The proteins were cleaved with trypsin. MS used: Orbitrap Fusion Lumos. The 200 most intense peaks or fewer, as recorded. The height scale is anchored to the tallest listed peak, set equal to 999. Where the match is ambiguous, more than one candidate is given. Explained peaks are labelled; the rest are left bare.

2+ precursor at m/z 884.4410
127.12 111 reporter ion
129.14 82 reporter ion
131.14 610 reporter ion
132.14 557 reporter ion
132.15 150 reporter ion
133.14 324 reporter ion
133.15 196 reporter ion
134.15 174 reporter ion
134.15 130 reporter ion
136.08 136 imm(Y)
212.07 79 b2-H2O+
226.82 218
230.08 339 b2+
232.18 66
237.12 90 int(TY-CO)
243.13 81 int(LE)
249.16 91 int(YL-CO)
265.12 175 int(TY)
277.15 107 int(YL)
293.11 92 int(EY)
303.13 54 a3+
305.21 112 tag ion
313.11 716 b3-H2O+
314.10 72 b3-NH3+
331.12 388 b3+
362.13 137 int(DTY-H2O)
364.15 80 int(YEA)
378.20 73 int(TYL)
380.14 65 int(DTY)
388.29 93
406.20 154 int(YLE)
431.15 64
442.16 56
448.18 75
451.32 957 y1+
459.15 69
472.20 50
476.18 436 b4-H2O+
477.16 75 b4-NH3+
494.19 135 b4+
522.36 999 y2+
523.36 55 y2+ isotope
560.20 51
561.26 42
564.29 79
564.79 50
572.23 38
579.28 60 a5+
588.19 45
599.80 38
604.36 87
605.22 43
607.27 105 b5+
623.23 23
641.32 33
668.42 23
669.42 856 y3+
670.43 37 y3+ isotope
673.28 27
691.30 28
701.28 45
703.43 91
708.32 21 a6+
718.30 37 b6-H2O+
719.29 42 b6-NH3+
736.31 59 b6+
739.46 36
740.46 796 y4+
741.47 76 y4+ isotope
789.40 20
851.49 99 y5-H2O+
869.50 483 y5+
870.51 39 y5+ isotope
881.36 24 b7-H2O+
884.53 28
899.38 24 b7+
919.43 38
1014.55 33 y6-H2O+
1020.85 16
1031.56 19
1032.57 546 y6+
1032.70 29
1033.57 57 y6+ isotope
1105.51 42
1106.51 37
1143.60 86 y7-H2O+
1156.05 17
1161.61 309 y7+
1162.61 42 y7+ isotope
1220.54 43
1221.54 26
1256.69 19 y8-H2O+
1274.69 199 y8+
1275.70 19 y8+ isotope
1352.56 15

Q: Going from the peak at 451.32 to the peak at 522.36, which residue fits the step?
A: Measured gap 71.04 versus residue mass 71.04: a match to alanine (A).

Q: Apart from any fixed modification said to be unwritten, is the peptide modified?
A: Yes, it is modified: a TMTpro tag on K12.

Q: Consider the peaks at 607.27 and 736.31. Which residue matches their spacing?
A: The spacing comes out at 129.04. That corresponds to glutamate (E), residue mass 129.04.

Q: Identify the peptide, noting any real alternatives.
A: {"NDTYLEYEAFAK[+304.2071]": "99%"}

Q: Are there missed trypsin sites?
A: None were missed.

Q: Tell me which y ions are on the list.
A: y1, y2, y3, y4, y5, y6, y7 and y8.